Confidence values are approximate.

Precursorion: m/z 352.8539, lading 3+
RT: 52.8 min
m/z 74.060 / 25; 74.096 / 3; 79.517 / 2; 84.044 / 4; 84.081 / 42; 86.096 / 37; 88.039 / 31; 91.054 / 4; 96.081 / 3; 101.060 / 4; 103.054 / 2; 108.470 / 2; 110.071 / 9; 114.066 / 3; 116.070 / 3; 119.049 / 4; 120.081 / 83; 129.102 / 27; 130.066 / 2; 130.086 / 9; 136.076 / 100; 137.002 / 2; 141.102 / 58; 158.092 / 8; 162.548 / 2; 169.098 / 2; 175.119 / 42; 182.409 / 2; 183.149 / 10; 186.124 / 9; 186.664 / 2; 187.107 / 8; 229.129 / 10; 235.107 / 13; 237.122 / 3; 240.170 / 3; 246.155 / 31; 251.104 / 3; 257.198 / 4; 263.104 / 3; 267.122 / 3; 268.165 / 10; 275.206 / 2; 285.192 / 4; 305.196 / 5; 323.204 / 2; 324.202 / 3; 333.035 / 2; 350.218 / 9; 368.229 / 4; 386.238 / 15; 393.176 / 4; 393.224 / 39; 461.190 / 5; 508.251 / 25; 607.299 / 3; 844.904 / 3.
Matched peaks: 136.076 = immonium Y; 120.081 = immonium F; 175.119 = y1; 84.081 = immonium K-NH3; 393.224 = y3; 88.039 = immonium D; 246.155 = y2; 508.251 = y4; 74.060 = immonium T; 386.238 = b3; 235.107 = internal DF-CO; 268.165 = b2-NH3; 229.129 = y2-NH3; 186.124 = b1; 158.092 = y1-NH3; 368.229 = b3-H2O; 285.192 = b2; 257.198 = a2; 263.104 = internal DF
Hits: {"[Carbamidomethyl]-KVTYDFAR": "leaning", "K[Carbamidomethyl]VTYDFAR": "doubtful"}
Taxon: Helicobacter pylori
Measured neutral mass: 1055.540 Da

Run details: The digesting enzyme was trypsin.